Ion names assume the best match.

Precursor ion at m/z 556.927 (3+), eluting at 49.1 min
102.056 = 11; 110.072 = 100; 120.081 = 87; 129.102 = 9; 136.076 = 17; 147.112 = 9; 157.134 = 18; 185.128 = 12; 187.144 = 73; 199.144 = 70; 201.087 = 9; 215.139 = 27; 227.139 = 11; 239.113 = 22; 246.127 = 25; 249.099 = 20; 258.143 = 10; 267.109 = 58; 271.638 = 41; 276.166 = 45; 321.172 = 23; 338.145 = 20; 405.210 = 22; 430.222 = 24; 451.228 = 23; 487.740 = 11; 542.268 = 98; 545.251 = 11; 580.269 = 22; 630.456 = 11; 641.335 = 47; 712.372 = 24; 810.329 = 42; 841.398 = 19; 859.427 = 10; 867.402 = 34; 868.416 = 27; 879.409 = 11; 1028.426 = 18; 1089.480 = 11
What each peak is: y2 +TR 276.166, y3 +E 405.210, y4 +H 542.268, y4++ 271.638, y5 +V 641.335, y5++ 321.172, y6 +A 712.372, y7 +F 859.427, y7++ 430.222, y8++ +D 487.740, y9 +N[Deamidated] 1089.480, y9++ 545.251, b2 +HE 267.109, b3 +A 338.145, b4 +L 451.228, b5 +E 580.269, b7 +N[Deamidated]D 810.329, b9 +FA 1028.426, b2-H2O 249.099, a2 239.113, int AL-CO 157.134, int AL 185.128, int EA 201.087, Imm-E 102.056, Imm-H 110.072, Imm-F 120.081
Candidate: HEALEN[Deamidated]DFAVHETR
Estimated probability: 0.99
PTMs: deamidation on N6
Cleavages seen: 11 of 13
Organism: Homo sapiens
Stretches of unproven order: H1-E2, T13-R14

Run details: Biological source: Homo sapiens. The sample: material: formalin-fixed paraffin-embedded tumor tissue; clinical group: diffuse large B-cell lymphoma; mixed: patient tumor and super-SILAC cell line standard; extract: tryptic peptides, strong anion exchange fractionation. Protein digestion was performed with trypsin. Fragmentation: HCD.